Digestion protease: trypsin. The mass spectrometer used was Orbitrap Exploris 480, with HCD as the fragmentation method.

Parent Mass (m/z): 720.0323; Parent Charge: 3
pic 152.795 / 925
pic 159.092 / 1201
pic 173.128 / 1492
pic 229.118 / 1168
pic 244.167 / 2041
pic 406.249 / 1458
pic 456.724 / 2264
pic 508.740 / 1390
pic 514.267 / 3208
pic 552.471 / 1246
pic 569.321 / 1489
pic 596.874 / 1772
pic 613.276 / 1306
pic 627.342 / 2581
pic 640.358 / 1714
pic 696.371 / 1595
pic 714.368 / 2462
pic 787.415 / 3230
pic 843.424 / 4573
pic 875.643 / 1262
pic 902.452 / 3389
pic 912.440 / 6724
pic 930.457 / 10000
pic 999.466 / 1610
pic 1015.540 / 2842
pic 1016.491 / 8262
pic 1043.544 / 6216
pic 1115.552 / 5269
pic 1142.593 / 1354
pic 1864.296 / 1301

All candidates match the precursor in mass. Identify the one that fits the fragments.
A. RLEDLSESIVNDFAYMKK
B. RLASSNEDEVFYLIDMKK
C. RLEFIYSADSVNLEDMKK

Best fit: A
b and y ions that find a matching peak: 15 for A, 1 for B and 1 for C.

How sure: 0.99
Fragment assignments: internal DL = 229.118, y3 = 406.249, b8-H2O 2+ = 456.724, y8 2+ = 508.740, b4 = 514.267, y4 = 569.321, b5 = 627.342, y5 = 640.358, b6-H2O = 696.371, b6 = 714.368, y6 = 787.415, b7 = 843.424, y7 = 902.452, b8-H2O = 912.440, b8 = 930.457, y8-NH3 = 999.466, a9 = 1015.540, y8 = 1016.491, b9 = 1043.544, y9 = 1115.552, b10 = 1142.593